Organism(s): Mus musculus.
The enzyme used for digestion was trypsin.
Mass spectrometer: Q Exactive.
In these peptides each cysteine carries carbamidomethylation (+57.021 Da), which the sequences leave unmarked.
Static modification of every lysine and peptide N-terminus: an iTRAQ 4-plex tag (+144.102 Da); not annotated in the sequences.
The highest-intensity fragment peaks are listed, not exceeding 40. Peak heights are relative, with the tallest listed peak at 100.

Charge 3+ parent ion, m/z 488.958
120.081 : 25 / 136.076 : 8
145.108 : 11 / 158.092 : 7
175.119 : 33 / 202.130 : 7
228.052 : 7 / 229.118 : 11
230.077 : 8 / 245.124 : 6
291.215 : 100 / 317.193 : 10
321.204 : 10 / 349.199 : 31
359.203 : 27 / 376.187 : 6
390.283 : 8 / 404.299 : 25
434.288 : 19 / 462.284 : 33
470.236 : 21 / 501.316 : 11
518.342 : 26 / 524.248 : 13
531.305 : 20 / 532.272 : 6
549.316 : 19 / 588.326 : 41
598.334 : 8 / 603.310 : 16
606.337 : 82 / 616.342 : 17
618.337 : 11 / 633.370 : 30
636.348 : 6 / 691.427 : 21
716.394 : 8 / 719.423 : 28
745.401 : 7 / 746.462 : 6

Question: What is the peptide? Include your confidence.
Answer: GFLSGLLDNIK
Probability: 99%
Next best: none close

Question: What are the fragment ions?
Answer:
- y1+, 291.215
- y2+, 404.299
- y3+, 518.342
- y4+, 633.370
- b1+, 202.130
- b2+, 349.199
- b3+, 462.284
- b4+, 549.316
- b5+, 606.337
- b6+, 719.423
- y3-NH3+, 501.316
- y4-NH3+, 616.342
- b4-H2O+, 531.305
- b5-H2O+, 588.326
- a2+, 321.204
- a3+, 434.288
- a6+, 691.427
- internal LD, 229.118
- internal DN, 230.077
- imm. F, 120.081
- whole tag, 145.108

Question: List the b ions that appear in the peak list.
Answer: b1, b2, b3, b4, b5 and b6.

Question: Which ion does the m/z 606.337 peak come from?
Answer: mz=606.337; ion=b5+; description=the first 5 residues (GFLSG), charge 1+

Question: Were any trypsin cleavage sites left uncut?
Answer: None.

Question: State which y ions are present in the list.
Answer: y1, y2, y3 and y4.